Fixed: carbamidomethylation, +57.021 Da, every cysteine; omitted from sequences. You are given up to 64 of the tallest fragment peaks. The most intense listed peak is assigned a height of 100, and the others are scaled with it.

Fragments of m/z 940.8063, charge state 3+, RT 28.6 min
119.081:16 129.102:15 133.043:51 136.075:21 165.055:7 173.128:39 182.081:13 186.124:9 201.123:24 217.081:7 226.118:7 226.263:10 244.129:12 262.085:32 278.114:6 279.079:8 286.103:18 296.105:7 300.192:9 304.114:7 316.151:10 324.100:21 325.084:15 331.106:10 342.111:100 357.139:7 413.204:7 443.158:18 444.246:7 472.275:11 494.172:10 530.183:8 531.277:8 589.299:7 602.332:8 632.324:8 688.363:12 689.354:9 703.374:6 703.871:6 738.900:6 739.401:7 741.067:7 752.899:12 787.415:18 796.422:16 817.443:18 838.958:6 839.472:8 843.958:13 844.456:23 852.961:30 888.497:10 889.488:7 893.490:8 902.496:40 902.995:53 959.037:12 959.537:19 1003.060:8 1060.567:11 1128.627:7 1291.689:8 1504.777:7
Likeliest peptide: TVDKSTGKPTLYNVSLVLSDTASTCY
Probability correct: 99%
Other candidates: none
PTMs: only the fixed ones; Monoisotopic mass: 2819.3899 Da; Intensity explained: 77%; Bonds covered: 18 of 25; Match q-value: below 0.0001; Neutral mass: 2819.397 Da
Assignments:
* 133.043 = immonium C(cam)
* 136.075 = immonium Y
* 173.128 = a2
* 182.081 = y1
* 186.124 = internal GK
* 201.123 = b2
* 217.081 = internal DT
* 244.129 = internal DK
* 262.085 = internal TC
* 278.114 = internal YN
* 286.103 = internal SDT-H2O
* 300.192 = internal VSL
* 304.114 = internal SDT
* 316.151 = b3
* 324.100 = y2-H2O
* 342.111 = y2
* 443.158 = y3
* 444.246 = b4
* 531.277 = b5
* 589.299 = internal PTLYN
* 632.324 = b6
* 688.363 = internal PTLYNV
* 689.354 = b7
* 703.374 = b13++
* 703.871 = b13++ iso1
* 752.899 = b14++
* 787.415 = b15-H2O++
* 796.422 = b15++
* 817.443 = b8
* 843.958 = b16-H2O++
* 844.456 = b16-NH3++
* 852.961 = b16++
* 893.490 = b17-H2O++
* 902.496 = b17++
* 902.995 = b17++ iso1
* 959.037 = b18++
* 959.537 = b18++ iso1
* 1128.627 = b11
* 1291.689 = b12

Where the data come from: Digest: trypsin. Instrument | Orbitrap Exploris 480.